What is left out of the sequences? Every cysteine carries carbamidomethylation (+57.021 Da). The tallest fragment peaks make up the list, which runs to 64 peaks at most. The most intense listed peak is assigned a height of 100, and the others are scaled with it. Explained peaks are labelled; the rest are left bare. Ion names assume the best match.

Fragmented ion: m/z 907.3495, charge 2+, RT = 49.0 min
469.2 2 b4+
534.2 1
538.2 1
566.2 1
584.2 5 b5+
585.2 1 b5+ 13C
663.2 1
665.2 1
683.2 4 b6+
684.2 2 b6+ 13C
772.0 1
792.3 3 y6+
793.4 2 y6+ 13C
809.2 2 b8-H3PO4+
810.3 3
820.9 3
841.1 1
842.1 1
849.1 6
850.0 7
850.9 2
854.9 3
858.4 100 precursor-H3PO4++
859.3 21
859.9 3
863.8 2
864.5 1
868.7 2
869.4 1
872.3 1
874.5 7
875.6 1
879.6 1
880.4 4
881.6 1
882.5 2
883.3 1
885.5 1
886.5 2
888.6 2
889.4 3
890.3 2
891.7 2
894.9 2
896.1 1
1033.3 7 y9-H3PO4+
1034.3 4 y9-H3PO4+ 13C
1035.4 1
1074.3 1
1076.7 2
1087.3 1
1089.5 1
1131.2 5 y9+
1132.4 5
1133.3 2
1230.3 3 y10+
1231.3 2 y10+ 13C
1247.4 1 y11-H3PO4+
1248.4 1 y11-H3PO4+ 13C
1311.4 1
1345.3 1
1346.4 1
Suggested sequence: PEIEDVGS[Phospho]DEEEEEK
Certainty: 0.99
Lower-ranked matches: n/a
Formula: C70H109N16O38P | Calculated mass: 1812.6826 Da | Cleavages seen: 4 of 14 | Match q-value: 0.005 | Source protein: Heat shock protein HSP 90-alpha (Hsp90aa1, P07901) | Position in protein: 256-270 | Order not shown by the fragments: P1-E4, G7-D9, E10-K15

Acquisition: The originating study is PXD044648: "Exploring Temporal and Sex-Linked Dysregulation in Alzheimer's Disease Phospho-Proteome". Sample species: Mus musculus. Experimental condition: material: hippocampus; time: 9 months of age; extract: TiO2-enriched phosphopeptides. The peptides come from proteins digested with trypsin. Instrument: LTQ Orbitrap Elite, CID. Expect fragment mass errors of up to 0.5 m/z.